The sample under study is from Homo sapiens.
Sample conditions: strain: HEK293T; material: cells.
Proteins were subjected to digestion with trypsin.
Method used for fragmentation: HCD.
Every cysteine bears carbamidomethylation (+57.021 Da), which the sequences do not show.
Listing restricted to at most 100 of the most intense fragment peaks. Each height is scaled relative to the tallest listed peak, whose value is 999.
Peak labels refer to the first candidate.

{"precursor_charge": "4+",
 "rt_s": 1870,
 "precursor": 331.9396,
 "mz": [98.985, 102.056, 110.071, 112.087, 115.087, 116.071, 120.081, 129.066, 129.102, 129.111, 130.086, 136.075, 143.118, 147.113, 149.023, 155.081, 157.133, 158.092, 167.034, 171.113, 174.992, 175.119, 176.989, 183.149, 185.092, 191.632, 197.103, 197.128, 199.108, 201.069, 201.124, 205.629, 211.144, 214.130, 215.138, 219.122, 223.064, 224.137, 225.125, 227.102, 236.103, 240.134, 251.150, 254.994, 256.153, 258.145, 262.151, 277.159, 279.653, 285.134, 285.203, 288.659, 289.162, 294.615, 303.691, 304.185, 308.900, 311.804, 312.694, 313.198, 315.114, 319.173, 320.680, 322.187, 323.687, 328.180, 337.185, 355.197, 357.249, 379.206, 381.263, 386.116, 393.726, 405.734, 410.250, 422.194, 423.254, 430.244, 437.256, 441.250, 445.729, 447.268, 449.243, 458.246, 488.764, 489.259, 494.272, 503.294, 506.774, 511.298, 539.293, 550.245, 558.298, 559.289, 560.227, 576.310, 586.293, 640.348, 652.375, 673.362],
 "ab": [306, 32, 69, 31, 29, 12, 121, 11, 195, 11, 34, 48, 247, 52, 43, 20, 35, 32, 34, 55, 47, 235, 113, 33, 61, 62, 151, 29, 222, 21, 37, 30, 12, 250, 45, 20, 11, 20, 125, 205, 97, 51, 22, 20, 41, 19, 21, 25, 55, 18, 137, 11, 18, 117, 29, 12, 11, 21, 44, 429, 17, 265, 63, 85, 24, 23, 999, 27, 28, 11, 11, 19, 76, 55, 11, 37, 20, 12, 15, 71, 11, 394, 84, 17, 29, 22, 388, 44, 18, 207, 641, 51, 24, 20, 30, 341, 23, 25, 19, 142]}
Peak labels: 175.119: y1 +R; 262.151: y2 +S; 319.173: y3 +G; 447.268: y4 +K; 224.137: y4²⁺; 576.310: y5 +E; 288.659: y5²⁺; 673.362: y6 +P; 337.185: y6²⁺; 225.125: y6³⁺; 393.726: y7²⁺ +L; 458.246: y8²⁺ +E; 506.774: y9²⁺ +P; 214.130: b2 +GR; 313.198: b3 +V; 410.250: b4 +P; 205.629: b4²⁺; 539.293: b5 +E; 652.375: b6 +L; 355.197: b10³⁺; 158.092: y1-NH3; 430.244: y4-NH3; 558.298: y5-H2O; 559.289: y5-NH3; 279.653: y5-H2O²⁺; 328.180: y6-H2O²⁺; 449.243: y8-H2O²⁺; 197.103: b2-NH3; 285.203: a3; 511.298: a5; 183.149: int. LP-CO; 197.128: int. VP; 199.108: int. PE-CO; 211.144: int. LP; 227.102: int. PE; 240.134: int. EK-H2O; 258.145: int. EK; 102.056: immonium E; 112.087: immonium R-NH3
Peptide: GRVPELPEKGSR, very strong
Modified residues: none
Molecular formula: C56H97N19O18
Theoretical neutral mass: 1323.7259 Da
Precursor neutral mass: 1323.729 Da
Order not shown by the fragments: G1-R2